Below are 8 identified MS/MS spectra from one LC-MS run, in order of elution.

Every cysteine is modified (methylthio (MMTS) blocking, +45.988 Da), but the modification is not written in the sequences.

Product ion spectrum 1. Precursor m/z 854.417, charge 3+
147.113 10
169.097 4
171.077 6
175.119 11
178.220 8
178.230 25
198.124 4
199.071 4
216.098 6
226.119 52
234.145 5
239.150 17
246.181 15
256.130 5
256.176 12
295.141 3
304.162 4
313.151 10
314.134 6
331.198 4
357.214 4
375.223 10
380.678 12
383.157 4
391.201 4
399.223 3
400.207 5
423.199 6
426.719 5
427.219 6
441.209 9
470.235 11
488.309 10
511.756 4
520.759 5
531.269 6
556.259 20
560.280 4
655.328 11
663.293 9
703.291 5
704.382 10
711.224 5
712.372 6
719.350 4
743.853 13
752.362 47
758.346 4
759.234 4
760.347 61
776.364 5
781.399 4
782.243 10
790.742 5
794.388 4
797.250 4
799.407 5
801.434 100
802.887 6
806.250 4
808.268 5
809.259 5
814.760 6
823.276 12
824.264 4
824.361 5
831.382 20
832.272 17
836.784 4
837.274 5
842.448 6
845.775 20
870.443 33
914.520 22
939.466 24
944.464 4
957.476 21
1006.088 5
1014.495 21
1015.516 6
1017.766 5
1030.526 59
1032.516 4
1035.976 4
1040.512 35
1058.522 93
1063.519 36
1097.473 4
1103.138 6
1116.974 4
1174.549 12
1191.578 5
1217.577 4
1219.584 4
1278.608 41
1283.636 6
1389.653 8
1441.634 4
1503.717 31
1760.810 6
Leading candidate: VRPSTGNSASTPQSQCLPSEIEVK (confident)
Chemical formula: C105H177N31O39S2; Monoisotopic mass: 2560.2261 Da; Share of listed intensity explained: 68%; Species: Mus musculus
Annotated peaks: 147.113 y1, 198.124 int PQ-CO, 216.098 int QS, 226.119 int PQ, 239.150 b2-NH3, 246.181 y2, 256.176 b2, 295.141 int PQS-H2O, 313.151 int PQS, 314.134 int PSE, 357.214 y3-H2O, 375.223 y3, 391.201 b8-H2O++, 400.207 b8++, 426.719 b9-H2O++, 427.219 int LPSE, 441.209 int PQSQ, 470.235 b10-H2O++, 488.309 y4, 520.759 b11-H2O++, 556.259 int PSEIE, 655.328 int PSEIEV, 703.291 int PQSQCL, 704.382 y6, 712.372 b7, 743.853 y13-NH3++, 752.362 y13++, 781.399 b8-H2O, 799.407 b8, 801.434 y7, 802.887 y14++, 824.361 b16++, 842.448 a9, 870.443 b9, 914.520 y8, 939.466 b10-H2O, 957.476 b10, 1030.526 a11, 1040.512 b11-H2O, 1058.522 b11, 1063.519 y9, 1174.549 y10-NH3, 1191.578 y10, 1278.608 y11, 1283.636 b13, 1503.717 y13, 1760.810 b17

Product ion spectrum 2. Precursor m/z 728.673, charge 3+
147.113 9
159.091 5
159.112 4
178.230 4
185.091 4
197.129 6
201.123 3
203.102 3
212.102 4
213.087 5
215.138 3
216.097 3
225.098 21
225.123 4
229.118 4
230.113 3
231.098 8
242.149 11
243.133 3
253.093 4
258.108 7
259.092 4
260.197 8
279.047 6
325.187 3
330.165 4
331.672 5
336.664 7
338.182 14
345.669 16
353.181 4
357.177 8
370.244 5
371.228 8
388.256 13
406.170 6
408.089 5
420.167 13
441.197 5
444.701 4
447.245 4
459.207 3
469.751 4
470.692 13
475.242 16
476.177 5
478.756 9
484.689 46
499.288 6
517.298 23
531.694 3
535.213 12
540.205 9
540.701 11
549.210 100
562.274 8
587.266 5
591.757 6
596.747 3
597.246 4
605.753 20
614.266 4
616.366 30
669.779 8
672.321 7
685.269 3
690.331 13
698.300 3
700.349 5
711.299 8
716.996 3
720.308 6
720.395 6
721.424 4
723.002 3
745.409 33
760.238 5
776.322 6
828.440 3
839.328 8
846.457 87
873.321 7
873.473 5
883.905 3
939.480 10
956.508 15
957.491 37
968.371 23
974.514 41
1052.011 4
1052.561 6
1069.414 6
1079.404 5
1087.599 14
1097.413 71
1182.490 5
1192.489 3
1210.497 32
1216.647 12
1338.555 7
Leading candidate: SHIHSQCEELQTEVEQLK (confident)
Chemical formula: C90H146N26O33S2; Monoisotopic mass: 2182.9987 Da; Share of listed intensity explained: 84%; Species: Mus musculus
Annotated peaks: 147.113 y1, 203.102 int TE-CO, 212.102 int QT-H2O, 213.087 int TE-H2O, 215.138 int EL-CO, 216.097 int SQ, 225.098 b2, 225.123 int EL-H2O, 229.118 b4-H2O++, 230.113 int QT, 231.098 int TE, 242.149 int LQ, 243.133 int EL, 258.108 int EQ, 259.092 int EE, 260.197 y2, 279.047 int CE, 330.165 int TEV, 336.664 b6-H2O++, 338.182 b3, 345.669 b6++, 357.177 int VEQ, 370.244 y3-H2O, 371.228 y3-NH3, 388.256 y3, 408.089 int CEE, 420.167 b7++, 447.245 a4, 459.207 int TEVE, 475.242 b4, 476.177 b8-NH3++, 478.756 y8-H2O++, 484.689 b8++, 499.288 y4-H2O, 517.298 y4, 540.205 b9-H2O++, 540.701 b9-NH3++, 549.210 b9++, 562.274 b5, 596.747 b10-H2O++, 597.246 b10-H2O++ 13C, 605.753 b10++, 616.366 y5, 669.779 b11++, 672.321 b6-H2O, 690.331 b6, 711.299 b12-H2O++, 720.308 b12++, 723.002 parent-NH3+++, 745.409 y6, 828.440 y7-H2O, 839.328 b7, 846.457 y7, 956.508 y8-H2O, 957.491 y8-NH3, 968.371 b8, 974.514 y8, 1069.414 a9, 1079.404 b9-H2O, 1087.599 y9, 1097.413 b9, 1192.489 b10-H2O, 1210.497 b10, 1216.647 y10, 1338.555 b11

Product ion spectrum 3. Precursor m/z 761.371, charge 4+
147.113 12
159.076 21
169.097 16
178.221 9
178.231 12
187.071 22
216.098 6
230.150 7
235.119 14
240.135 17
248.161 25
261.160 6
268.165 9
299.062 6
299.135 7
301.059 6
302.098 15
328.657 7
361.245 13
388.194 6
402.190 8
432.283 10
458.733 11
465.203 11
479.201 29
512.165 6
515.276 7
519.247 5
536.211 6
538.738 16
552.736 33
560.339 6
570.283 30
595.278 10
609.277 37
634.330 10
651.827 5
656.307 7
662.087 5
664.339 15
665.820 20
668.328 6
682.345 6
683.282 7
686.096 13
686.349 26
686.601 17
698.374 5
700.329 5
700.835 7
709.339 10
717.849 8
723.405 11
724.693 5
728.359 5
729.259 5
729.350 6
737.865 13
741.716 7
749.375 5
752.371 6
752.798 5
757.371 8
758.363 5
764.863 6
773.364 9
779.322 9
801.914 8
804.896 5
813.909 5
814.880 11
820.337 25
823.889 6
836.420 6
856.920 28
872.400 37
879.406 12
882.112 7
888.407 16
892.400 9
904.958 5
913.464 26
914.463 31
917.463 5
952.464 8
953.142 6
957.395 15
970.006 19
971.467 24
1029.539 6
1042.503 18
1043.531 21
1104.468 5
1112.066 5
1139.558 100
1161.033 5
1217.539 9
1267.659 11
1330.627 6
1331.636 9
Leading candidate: DADPHFHHFLLSQTEKPAVCYQAITK (confident)
Chemical formula: C137H204N36O39S2; Monoisotopic mass: 3041.4528 Da; Share of listed intensity explained: 76%; Species: Mus musculus
Annotated peaks: 147.113 y1, 159.076 a2, 169.097 int PA, 187.071 b2, 216.098 int SQ, 230.150 y2-H2O, 235.119 int PH, 248.161 y2, 261.160 int FL, 268.165 int PAV, 302.098 b3, 361.245 y3, 432.283 y4, 479.201 b8++, 512.165 int CYQA, 519.247 int PHFH, 536.211 b5, 552.736 b9++, 560.339 y5, 570.283 y10++, 609.277 b10++, 634.330 y11++, 656.307 int PHFHH, 665.820 b11++, 683.282 b6, 686.096 y23++++, 686.349 y23++++ 13C, 686.601 y23++++ 13C2, 700.329 b12-H2O++, 700.835 b12-H2O++ 13C, 709.339 b12++, 723.405 y6, 741.716 y19+++, 749.375 y13++, 773.364 b13++, 804.896 y14-NH3++, 814.880 b14-H2O++, 820.337 b7, 823.889 b14++, 836.420 y21+++, 856.920 y15++, 872.400 y7, 879.406 b15-H2O++, 882.112 y22+++, 888.407 b15++, 904.958 y16-NH3++, 913.464 y16++, 914.463 y23+++, 952.464 b16++, 957.395 b8, 970.006 y17++, 971.467 y8, 1042.503 y9, 1043.531 y18++, 1104.468 b9, 1112.066 y19++, 1139.558 y10, 1217.539 b10, 1267.659 y11, 1330.627 b11, 1331.636 b11 13C

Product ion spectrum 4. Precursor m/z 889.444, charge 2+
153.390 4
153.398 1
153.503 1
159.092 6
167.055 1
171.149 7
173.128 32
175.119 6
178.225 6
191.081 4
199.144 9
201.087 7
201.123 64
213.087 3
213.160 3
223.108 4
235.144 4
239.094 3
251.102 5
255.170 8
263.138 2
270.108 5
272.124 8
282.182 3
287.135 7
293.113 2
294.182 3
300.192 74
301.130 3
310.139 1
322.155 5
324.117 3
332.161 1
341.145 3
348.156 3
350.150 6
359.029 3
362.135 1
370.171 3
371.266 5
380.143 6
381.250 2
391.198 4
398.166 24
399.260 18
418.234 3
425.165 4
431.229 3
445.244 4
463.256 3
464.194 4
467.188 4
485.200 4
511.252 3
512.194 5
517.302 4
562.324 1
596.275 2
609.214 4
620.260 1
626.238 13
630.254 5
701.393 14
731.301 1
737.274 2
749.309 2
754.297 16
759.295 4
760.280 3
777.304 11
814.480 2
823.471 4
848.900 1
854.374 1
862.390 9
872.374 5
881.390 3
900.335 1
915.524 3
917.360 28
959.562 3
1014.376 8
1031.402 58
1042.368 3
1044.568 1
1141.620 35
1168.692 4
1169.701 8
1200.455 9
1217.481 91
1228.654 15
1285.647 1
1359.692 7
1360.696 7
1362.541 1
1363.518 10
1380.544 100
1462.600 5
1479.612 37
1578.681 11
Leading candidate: AEAFMSPETLPSLGTAR (probable)
Chemical formula: C77H124N20O26S; Monoisotopic mass: 1776.8716 Da; Share of listed intensity explained: 11%; Species: Mus musculus
Annotated peaks: 175.119 y1, 201.087 b2, 272.124 b3, 701.393 y7, 814.480 y8, 915.524 y9, 1044.568 y10, 1141.620 y11, 1228.654 y12, 1359.692 y13, 1360.696 y13 13C

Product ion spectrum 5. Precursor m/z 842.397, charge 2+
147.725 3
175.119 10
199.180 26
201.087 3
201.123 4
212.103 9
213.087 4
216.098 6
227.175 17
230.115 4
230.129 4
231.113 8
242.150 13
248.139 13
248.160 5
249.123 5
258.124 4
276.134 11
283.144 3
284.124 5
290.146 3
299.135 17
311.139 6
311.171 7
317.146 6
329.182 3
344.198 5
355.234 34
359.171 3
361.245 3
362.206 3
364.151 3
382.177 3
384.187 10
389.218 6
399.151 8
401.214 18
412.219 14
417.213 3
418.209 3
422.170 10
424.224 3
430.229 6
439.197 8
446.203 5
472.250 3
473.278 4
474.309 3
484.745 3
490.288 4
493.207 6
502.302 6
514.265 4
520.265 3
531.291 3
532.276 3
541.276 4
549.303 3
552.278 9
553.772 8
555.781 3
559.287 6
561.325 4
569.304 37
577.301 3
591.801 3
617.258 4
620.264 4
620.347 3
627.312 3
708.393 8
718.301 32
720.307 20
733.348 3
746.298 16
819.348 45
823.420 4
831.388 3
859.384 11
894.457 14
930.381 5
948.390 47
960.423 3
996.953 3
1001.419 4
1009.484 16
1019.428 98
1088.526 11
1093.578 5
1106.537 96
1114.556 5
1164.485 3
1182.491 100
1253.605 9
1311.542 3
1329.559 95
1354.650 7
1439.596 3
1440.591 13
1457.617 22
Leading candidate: LLQFYAETCPAPER (confident)
Chemical formula: C75H114N18O22S2; Monoisotopic mass: 1682.7796 Da; Share of listed intensity explained: 62%; Species: Mus musculus
Annotated peaks: 175.119 y1, 199.180 a2, 201.087 int AE, 227.175 b2, 242.150 int LQ, 248.139 int QF-CO, 276.134 int QF, 283.144 int FY-CO, 311.139 int FY, 355.234 b3, 364.151 int YAE, 382.177 int FYA, 384.187 y3-NH3, 389.218 int LQF, 401.214 y3, 439.197 int QFY, 472.250 y4, 474.309 a4, 502.302 b4, 552.278 y5-NH3, 569.304 y5, 718.301 y6, 720.307 y12-H2O++, 819.348 y7, 930.381 y8-H2O, 948.390 y8, 1001.419 y9-H2O, 1019.428 y9, 1164.485 y10-H2O, 1182.491 y10, 1311.542 y11-H2O, 1329.559 y11, 1439.596 y12-H2O, 1440.591 y12-NH3, 1457.617 y12

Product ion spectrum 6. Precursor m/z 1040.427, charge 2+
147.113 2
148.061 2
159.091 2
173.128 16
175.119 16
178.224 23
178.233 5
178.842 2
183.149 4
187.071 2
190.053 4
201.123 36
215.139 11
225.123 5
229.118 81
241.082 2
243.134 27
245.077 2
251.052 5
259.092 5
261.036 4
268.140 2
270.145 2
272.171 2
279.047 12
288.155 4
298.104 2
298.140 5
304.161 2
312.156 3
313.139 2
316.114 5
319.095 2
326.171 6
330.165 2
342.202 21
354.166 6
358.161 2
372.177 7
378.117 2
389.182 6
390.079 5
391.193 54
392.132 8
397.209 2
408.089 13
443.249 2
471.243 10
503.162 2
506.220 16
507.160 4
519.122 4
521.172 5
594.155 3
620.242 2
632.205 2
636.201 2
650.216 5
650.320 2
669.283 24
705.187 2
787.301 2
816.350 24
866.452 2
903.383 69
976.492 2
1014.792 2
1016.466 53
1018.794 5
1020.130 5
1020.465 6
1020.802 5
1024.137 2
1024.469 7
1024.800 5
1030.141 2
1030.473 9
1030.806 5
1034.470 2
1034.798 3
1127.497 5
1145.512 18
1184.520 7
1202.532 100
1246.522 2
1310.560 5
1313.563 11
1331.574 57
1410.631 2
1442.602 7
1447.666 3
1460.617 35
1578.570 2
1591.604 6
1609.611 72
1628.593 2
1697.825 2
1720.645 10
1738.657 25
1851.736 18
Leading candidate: VELECEEGELSFYDSER (confident)
Chemical formula: C87H130N20O35S2; Monoisotopic mass: 2078.8449 Da; Share of listed intensity explained: 81%; Species: Mus musculus
Annotated peaks: 175.119 y1, 187.071 int EG, 201.123 a2, 215.139 int EL-CO, 225.123 int EL-H2O, 229.118 b2, 241.082 int EE-H2O, 243.134 int EL, 251.052 int EC-CO, 259.092 int EE, 261.036 int EC-H2O, 279.047 int EC, 298.104 int EEG-H2O, 304.161 y2, 312.156 int ELS-H2O, 316.114 int EEG, 330.165 int ELS, 342.202 b3, 354.166 int ELE-H2O, 372.177 int ELE, 390.079 int ECE-H2O, 391.193 y3, 392.132 int LEC, 408.089 int ECE, 443.249 a4, 471.243 b4, 506.220 y4, 521.172 int ELEC, 620.242 b5, 669.283 y5, 816.350 y6, 903.383 y7, 1016.466 y8, 1127.497 y9-H2O, 1145.512 y9, 1184.520 y10-H2O, 1202.532 y10, 1313.563 y11-H2O, 1331.574 y11, 1442.602 y12-H2O, 1460.617 y12, 1591.604 y13-H2O, 1609.611 y13, 1720.645 y14-H2O, 1738.657 y14, 1851.736 y15

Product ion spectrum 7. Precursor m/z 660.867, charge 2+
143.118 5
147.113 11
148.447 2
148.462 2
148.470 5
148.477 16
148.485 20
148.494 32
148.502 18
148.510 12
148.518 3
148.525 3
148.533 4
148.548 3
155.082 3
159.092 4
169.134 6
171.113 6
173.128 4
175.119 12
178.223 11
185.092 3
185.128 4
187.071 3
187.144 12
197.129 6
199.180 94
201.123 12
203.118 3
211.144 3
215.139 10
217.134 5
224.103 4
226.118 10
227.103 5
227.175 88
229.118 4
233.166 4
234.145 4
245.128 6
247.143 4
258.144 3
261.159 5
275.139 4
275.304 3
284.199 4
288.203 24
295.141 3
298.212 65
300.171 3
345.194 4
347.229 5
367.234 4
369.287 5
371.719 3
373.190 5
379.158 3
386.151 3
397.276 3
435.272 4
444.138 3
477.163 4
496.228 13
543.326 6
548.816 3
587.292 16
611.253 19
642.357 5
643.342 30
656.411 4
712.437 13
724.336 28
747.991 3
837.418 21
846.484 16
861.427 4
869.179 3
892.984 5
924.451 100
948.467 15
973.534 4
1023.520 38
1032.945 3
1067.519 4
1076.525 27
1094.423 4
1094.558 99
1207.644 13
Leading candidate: LLAVSLLDCTVK (confident)
Chemical formula: C58H105N13O17S2; Monoisotopic mass: 1319.7193 Da; Share of listed intensity explained: 57%; Species: Mus musculus
Annotated peaks: 143.118 int AV-CO, 147.113 y1, 171.113 int AV, 173.128 int SL-CO, 185.128 int LA, 199.180 a2, 201.123 int SL, 227.175 b2, 229.118 int LD, 258.144 int AVS, 284.199 int LAV, 298.212 b3, 347.229 y3, 369.287 a4, 397.276 b4, 496.228 y4, 611.253 y5, 724.336 y6, 837.418 y7, 924.451 y8, 1023.520 y9, 1094.558 y10, 1207.644 y11

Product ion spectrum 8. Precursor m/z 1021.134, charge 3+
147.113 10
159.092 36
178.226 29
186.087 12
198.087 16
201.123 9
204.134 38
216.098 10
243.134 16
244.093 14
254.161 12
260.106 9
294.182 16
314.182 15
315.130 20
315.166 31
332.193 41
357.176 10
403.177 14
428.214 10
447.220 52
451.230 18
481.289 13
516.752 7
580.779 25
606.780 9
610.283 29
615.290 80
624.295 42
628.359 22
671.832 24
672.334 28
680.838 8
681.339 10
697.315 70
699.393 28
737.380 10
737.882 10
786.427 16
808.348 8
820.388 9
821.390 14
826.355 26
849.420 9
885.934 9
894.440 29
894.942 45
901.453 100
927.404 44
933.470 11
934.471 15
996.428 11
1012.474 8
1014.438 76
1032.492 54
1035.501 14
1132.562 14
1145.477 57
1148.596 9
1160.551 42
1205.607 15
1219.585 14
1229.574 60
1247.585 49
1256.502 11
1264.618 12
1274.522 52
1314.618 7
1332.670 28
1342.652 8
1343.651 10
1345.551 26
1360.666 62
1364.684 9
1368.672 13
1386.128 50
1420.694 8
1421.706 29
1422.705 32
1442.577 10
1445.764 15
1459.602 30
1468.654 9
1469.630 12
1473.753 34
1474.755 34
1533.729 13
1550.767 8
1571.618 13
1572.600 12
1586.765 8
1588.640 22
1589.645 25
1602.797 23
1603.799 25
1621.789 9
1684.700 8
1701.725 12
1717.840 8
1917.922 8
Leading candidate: RPNLFASDMQSLLENAEMSTESYDQGK (confident)
Chemical formula: C128H201N35O48S2; Monoisotopic mass: 3060.3805 Da; Share of listed intensity explained: 80%; Species: Mus musculus
Annotated peaks: 147.113 y1, 186.087 int NA, 198.087 int QS-H2O, 201.123 int SL, 204.134 y2, 216.098 int QS, 243.134 int LE, 244.093 int EN, 254.161 b2, 260.106 int MQ, 314.182 y3-H2O, 315.130 int ENA, 315.166 y3-NH3, 332.193 y3, 357.176 int LEN, 428.214 int LENA, 447.220 y4, 451.230 b8++, 481.289 b4, 516.752 b9++, 580.779 b10++, 610.283 y5, 615.290 b11-H2O++, 624.295 b11++, 628.359 b5, 671.832 b12-H2O++, 672.334 b12-H2O++ 13C, 680.838 b12++, 681.339 b12++ 13C, 697.315 y6, 699.393 b6, 737.380 b13++, 737.882 b13++ 13C, 786.427 b7, 808.348 y7-H2O, 826.355 y7, 885.934 b16-NH3++, 894.440 b16++, 894.942 b16++ 13C, 901.453 b8, 927.404 y8, 996.428 y9-H2O, 1014.438 y9, 1032.492 b9, 1132.562 a10, 1145.477 y10, 1160.551 b10, 1219.585 a11, 1229.574 b11-H2O, 1247.585 b11, 1256.502 y11-H2O, 1274.522 y11, 1332.670 a12, 1342.652 b12-H2O, 1343.651 b12-NH3, 1345.551 y12, 1360.666 b12, 1442.577 y13-NH3, 1445.764 a13, 1459.602 y13, 1473.753 b13, 1474.755 b13 13C, 1571.618 y14-NH3, 1588.640 y14, 1589.645 y14 13C, 1602.797 b14, 1603.799 b14 13C, 1684.700 y15-NH3, 1701.725 y15

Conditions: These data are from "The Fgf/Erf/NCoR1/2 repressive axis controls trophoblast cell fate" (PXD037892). Taxonomy: Mus musculus. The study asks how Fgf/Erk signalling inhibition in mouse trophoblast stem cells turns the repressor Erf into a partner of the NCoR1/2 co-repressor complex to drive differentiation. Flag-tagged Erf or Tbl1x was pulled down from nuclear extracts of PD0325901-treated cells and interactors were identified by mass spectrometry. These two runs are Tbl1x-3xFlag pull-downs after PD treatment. Experimental condition: strain: TSGFP trophoblast stem cell line; material: trophoblast stem cells; genotype: Tbl1x-3xFlag overexpression; treatment: PD0325901; dose: 3 µM; extract: anti-FLAG co-immunoprecipitation of nuclear extract, on-bead digest; method: Orbitrap Fusion Lumos. The protein sample was treated with trypsin for digestion. Fragmentation was carried out by HCD.